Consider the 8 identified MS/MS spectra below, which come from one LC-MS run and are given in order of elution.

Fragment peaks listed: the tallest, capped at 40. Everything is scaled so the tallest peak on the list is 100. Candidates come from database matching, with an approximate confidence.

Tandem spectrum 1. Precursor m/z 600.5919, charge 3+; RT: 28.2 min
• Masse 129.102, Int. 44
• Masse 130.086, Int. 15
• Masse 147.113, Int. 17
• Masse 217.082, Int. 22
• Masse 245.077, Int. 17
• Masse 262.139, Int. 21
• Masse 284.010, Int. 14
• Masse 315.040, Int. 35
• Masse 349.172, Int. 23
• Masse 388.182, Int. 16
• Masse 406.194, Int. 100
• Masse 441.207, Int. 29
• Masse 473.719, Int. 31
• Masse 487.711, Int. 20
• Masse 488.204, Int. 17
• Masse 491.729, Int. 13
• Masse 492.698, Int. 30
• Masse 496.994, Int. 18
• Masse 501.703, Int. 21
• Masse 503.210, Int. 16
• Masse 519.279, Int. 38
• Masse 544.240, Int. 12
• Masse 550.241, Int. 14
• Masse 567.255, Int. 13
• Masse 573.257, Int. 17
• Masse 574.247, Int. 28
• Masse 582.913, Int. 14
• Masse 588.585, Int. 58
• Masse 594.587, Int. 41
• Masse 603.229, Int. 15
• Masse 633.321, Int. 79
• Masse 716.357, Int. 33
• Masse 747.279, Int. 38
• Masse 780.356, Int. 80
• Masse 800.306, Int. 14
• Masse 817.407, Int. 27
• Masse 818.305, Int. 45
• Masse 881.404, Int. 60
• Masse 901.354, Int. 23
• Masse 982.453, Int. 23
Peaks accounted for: 406.194 = y4+, 780.356 = y7+, 633.321 = y6+, 881.404 = y8+, 129.102 = y1-H2O+, 594.587 = precursor-H2O+++, 747.279 = b7+, 519.279 = y5+, 716.357 = y7-CH4SO+, 441.207 = y8++, 817.407 = y8-CH4SO+, 901.354 = b9-H2O+, 982.453 = y9+, 349.172 = y3+, 217.082 = a2+, 501.703 = b10-H2O++, 262.139 = y2+, 488.204 = b4+, 245.077 = b2+, 147.113 = y1+, 388.182 = y4-H2O+, 603.229 = b5+, 130.086 = y1-NH3+, 800.306 = b8-H2O+, 491.729 = y9++
Putative peptide: DEKDDSGATTM[Oxidation]NIGSDK - very strong, 99%

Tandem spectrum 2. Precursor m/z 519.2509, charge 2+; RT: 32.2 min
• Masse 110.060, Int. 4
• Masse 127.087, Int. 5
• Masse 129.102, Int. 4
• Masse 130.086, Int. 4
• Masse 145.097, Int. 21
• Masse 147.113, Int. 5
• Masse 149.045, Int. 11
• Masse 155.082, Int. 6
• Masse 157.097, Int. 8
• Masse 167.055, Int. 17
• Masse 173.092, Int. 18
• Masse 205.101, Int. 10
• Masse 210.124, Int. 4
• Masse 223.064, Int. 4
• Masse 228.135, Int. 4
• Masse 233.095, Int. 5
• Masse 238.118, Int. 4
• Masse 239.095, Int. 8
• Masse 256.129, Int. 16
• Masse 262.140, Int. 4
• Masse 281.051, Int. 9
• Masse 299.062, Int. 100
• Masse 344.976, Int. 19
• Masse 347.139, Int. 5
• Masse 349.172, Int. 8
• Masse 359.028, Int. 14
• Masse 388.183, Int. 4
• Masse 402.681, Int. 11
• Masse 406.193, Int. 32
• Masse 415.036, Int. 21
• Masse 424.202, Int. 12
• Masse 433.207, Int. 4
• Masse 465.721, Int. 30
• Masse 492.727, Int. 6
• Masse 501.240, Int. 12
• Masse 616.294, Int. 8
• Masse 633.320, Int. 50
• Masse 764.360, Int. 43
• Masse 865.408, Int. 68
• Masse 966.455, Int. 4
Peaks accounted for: 865.408 = y8+, 633.320 = y6+, 764.360 = y7+, 406.193 = y4+, 145.097 = a2+, 173.092 = b2+, 256.129 = b3-H2O+, 424.202 = y8-H2O++, 205.101 = internal TM-CO, 349.172 = y3+, 616.294 = y6-NH3+, 155.082 = b2-H2O+, 347.139 = internal TMN, 147.113 = y1+, 233.095 = internal TM, 433.207 = y8++, 129.102 = y1-H2O+, 966.455 = y9+, 262.140 = y2+, 388.183 = y4-H2O+, 228.135 = internal NI, 130.086 = y1-NH3+
Putative peptide: ATTMNIGSDK - very strong, 99%

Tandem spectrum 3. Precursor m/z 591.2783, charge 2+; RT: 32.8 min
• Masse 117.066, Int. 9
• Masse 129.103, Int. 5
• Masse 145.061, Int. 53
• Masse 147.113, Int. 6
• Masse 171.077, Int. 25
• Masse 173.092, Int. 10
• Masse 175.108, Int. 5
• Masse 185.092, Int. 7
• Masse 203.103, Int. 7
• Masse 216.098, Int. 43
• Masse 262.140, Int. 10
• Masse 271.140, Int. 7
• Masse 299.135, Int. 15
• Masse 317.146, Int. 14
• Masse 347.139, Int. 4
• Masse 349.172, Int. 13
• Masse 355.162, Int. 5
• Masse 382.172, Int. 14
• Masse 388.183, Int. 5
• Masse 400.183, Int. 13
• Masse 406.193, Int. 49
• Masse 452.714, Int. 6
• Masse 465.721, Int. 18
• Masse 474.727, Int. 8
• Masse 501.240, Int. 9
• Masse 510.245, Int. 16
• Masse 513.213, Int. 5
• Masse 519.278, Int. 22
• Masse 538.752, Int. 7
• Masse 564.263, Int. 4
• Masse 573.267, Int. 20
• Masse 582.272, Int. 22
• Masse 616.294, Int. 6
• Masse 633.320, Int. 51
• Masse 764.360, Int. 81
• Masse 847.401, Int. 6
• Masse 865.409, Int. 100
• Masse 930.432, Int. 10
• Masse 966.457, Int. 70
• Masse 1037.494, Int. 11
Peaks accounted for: 865.409 = y8+, 764.360 = y7+, 966.457 = y9+, 145.061 = b2+, 633.320 = y6+, 406.193 = y4+, 216.098 = b3+, 519.278 = y5+, 582.272 = precursor-H2O++, 510.245 = y10-H2O++, 299.135 = b4-H2O+, 317.146 = b4+, 400.183 = b5-H2O+, 349.172 = y3+, 1037.494 = y10+, 173.092 = internal AT, 262.140 = y2+, 117.066 = a2+, 474.727 = y9-H2O++, 538.752 = y11-H2O++, 185.092 = internal TT-H2O, 203.103 = internal TT, 147.113 = y1+, 616.294 = y6-NH3+, 847.401 = y8-H2O+, 388.183 = y4-H2O+, 129.103 = y1-H2O+, 175.108 = internal TT-CO, 347.139 = internal TMN
Putative peptide: SGATTMNIGSDK - very strong, 99%

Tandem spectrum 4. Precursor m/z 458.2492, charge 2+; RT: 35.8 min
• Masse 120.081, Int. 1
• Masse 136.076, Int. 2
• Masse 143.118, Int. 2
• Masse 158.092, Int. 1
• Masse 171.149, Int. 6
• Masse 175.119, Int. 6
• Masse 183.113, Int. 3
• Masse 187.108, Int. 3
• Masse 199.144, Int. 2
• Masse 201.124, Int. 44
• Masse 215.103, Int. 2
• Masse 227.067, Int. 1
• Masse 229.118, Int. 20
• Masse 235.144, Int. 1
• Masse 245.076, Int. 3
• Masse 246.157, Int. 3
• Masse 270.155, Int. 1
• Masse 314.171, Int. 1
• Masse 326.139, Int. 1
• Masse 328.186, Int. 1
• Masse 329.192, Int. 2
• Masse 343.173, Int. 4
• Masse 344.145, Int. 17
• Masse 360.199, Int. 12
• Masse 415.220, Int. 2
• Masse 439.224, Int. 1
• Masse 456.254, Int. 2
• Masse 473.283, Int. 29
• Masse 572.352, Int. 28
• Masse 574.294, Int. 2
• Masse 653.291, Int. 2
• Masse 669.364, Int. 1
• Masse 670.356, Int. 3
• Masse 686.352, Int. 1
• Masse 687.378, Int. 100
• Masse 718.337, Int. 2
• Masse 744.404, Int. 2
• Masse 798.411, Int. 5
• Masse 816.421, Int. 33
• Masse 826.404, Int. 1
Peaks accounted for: 687.378 = y6+, 201.124 = a2+, 816.421 = y7+, 473.283 = y4+, 572.352 = y5+, 229.118 = b2+, 344.145 = b3+, 360.199 = y3+, 175.119 = y1+, 798.411 = y7-H2O+, 343.173 = y3-NH3+, 187.108 = internal DV-CO, 670.356 = y6-NH3+, 246.157 = y2+, 245.076 = internal ED, 215.103 = internal DV, 456.254 = y4-NH3+, 158.092 = y1-NH3+, 227.067 = internal ED-H2O, 328.186 = internal DVL, 669.364 = y6-H2O+
Putative peptide: VEDVLNAR - very strong, 99%

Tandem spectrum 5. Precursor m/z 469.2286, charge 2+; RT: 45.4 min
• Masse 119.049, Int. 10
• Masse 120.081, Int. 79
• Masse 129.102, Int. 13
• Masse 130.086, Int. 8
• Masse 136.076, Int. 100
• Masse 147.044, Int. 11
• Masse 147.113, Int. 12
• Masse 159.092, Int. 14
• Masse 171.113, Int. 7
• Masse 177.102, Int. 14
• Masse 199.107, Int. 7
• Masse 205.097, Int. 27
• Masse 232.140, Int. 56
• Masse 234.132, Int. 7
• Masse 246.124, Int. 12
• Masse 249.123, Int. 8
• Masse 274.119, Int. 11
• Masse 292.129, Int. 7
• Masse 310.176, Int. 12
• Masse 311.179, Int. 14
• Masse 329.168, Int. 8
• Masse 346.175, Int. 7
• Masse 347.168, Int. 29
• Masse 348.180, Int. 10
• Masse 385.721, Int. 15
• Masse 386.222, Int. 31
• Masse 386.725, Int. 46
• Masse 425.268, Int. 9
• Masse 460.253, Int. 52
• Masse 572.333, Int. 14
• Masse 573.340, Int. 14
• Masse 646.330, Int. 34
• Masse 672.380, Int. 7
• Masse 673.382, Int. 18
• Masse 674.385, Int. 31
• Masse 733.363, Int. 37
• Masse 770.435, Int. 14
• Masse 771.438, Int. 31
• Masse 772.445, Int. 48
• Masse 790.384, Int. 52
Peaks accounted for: 120.081 = immonium F, 232.140 = y2+, 790.384 = y7+, 460.253 = y4+, 733.363 = y6+, 646.330 = y5+, 347.168 = y3+, 205.097 = b2+, 159.092 = immonium W, 177.102 = a2+, 274.119 = b3-H2O+, 292.129 = b3+
Putative peptide: FGSWLDGR - very strong, 99%

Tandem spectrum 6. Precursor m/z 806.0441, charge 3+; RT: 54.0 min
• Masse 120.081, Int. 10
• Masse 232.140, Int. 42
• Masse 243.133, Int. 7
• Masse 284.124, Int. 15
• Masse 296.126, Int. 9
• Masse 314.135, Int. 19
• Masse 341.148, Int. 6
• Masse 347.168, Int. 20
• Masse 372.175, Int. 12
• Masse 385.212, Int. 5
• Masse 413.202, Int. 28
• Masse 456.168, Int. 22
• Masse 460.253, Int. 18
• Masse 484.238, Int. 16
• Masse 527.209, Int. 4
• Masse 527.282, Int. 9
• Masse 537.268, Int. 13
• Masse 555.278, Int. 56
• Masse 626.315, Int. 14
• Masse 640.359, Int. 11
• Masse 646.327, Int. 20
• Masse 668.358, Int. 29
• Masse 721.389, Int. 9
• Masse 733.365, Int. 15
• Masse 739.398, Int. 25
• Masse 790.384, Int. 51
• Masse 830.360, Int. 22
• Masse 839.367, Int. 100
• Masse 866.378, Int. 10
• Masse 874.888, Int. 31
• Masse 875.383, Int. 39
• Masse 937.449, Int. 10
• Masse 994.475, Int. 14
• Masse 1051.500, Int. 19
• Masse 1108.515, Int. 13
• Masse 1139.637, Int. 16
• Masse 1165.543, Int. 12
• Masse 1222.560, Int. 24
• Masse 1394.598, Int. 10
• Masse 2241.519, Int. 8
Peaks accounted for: 839.367 = y18++, 555.278 = b6+, 790.384 = y7+, 232.140 = y2+, 875.383 = y19++ isotope, 874.888 = y19++, 668.358 = b7+, 413.202 = b4+, 739.398 = b8+, 1222.560 = y13+, 830.360 = y18-H2O++, 646.327 = y5+, 347.168 = y3+, 1051.500 = y10+, 314.135 = b3+, 460.253 = y4+, 484.238 = b5+, 284.124 = internal PGE, 733.365 = y6+, 994.475 = y9+, 537.268 = b6-H2O+, 1108.515 = y11+, 1165.543 = y12+, 866.378 = y19-NH3++, 937.449 = y8+, 120.081 = immonium F, 1394.598 = y15+, 296.126 = b3-H2O+, 721.389 = b8-H2O+, 527.282 = a6+, 341.148 = internal PGEG
Putative peptide: PSEVAAIAPGEGDGGGGGFGSWLDGR - very strong, 99%

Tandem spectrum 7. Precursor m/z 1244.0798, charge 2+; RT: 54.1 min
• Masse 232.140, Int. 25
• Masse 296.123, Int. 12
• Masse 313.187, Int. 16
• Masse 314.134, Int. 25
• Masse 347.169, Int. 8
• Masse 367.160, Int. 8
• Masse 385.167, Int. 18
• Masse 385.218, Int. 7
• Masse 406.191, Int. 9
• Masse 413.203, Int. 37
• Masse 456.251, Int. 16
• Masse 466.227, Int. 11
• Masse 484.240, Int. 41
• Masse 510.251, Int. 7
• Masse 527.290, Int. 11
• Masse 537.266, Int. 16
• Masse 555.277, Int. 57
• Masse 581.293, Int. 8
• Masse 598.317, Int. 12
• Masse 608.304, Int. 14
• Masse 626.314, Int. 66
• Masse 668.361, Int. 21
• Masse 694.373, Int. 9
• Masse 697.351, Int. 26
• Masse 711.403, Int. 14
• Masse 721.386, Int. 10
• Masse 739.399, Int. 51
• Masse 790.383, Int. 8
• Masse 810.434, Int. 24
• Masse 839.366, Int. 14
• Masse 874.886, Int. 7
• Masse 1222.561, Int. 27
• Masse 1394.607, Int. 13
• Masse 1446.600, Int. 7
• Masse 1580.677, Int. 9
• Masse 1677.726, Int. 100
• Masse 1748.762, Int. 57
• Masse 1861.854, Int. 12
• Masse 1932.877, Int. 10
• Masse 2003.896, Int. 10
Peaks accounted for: 1677.726 = y18+, 626.314 = b7+, 1748.762 = y19+, 555.277 = b6+, 739.399 = b8+, 484.240 = b5+, 413.203 = internal PSEV, 1222.561 = y13+, 314.134 = internal PSE, 232.140 = y2+, 810.434 = b9+, 537.266 = b6-H2O+, 711.403 = a8+, 839.366 = y18++, 608.304 = b7-H2O+, 1394.607 = y15+, 296.123 = internal PSE-H2O, 1861.854 = y20+, 598.317 = a7+, 466.227 = b5-H2O+, 1932.877 = y21+, 721.386 = b8-H2O+, 1580.677 = y17+, 347.169 = y3+, 367.160 = b4-H2O+, 790.383 = y7+, 874.886 = y19++
Putative peptide: APSEVAAIAPGEGDGGGGGFGSWLDGR - strong, 90%

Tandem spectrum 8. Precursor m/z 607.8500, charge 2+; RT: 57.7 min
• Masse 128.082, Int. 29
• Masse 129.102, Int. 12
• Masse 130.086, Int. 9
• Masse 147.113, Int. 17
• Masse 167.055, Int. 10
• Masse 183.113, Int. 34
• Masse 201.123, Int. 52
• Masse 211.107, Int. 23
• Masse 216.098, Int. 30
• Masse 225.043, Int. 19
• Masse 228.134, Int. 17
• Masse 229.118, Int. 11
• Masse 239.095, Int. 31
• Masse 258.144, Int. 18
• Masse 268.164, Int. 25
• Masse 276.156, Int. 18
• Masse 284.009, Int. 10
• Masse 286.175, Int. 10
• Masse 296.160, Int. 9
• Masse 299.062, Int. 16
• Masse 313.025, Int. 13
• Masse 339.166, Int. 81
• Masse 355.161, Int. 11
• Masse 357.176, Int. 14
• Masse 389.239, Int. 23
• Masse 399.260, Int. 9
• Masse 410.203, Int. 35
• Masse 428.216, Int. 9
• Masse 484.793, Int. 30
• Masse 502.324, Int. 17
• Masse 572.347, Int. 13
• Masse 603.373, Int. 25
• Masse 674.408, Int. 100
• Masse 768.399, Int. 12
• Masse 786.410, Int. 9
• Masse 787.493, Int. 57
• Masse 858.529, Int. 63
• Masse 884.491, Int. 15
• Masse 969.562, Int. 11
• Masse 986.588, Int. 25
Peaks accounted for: 674.408 = y6+, 339.166 = b3-H2O+, 858.529 = y8+, 787.493 = y7+, 201.123 = a2+, 410.203 = b4-H2O+, 484.793 = y9-H2O++, 603.373 = y5+, 986.588 = y9+, 268.164 = internal IAT-H2O, 211.107 = b2-H2O+, 389.239 = y3+, 258.144 = y2-H2O+, 276.156 = y2+, 502.324 = y4+, 147.113 = y1+, 228.134 = internal VQ, 357.176 = b3+, 129.102 = y1-H2O+, 969.562 = y9-NH3+, 229.118 = b2+, 286.175 = internal IAT, 428.216 = b4+, 399.260 = internal IATL, 130.086 = y1-NH3+
Putative peptide: EVQAIATLIEK - strong, 90%

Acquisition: Sample origin: Homo sapiens. Precursors were fragmented using HCD.